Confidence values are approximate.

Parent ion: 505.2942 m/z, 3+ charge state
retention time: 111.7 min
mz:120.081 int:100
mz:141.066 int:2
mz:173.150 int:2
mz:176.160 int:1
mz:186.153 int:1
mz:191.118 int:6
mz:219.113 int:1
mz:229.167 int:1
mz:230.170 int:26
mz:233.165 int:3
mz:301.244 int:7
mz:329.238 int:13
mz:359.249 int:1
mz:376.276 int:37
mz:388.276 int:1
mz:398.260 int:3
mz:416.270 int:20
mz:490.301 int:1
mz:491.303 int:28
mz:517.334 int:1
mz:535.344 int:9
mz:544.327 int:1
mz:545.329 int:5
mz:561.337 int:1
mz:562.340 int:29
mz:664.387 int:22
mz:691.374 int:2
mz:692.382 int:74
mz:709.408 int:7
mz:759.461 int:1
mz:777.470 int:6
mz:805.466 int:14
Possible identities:
1. [TMT6plex]-VSFELFADK[TMT6plex], 99%
Modified residues: a TMT 6/10/11-plex tag on the N-terminus and a TMT 6/10/11-plex tag on K9
Protein match: Peptidyl-prolyl cis-trans isomerase A (PPIA, P62937)
Position in protein: 20-28
Order not shown by the fragments: F3-E4
Identified fragments:
mz:120.081 int:100 imm. F
mz:141.066 int:2 n/a
mz:173.150 int:2 n/a
mz:176.160 int:1 n/a
mz:186.153 int:1 n/a
mz:191.118 int:6 internal FA-CO
mz:219.113 int:1 internal FA
mz:229.167 int:1 n/a
mz:230.170 int:26 cleaved tag
mz:233.165 int:3 n/a
mz:301.244 int:7 a1
mz:329.238 int:13 b1
mz:359.249 int:1 y1-NH3
mz:376.276 int:37 y1
mz:388.276 int:1 a2
mz:398.260 int:3 b2-H2O
mz:416.270 int:20 b2
mz:490.301 int:1 n/a
mz:491.303 int:28 y2
mz:517.334 int:1 n/a
mz:535.344 int:9 a3
mz:544.327 int:1 y3-H2O
mz:545.329 int:5 b3-H2O
mz:561.337 int:1 n/a
mz:562.340 int:29 y3
mz:664.387 int:22 a4
mz:691.374 int:2 n/a
mz:692.382 int:74 b4
mz:709.408 int:7 y4
mz:759.461 int:1 n/a
mz:777.470 int:6 a5
mz:805.466 int:14 b5

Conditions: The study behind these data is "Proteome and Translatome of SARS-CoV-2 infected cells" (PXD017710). This one is from Homo sapiens. The sample: run type: fraction series; material: cells; fraction: 6. The protease here was trypsin. Setup: Q Exactive HF, HCD.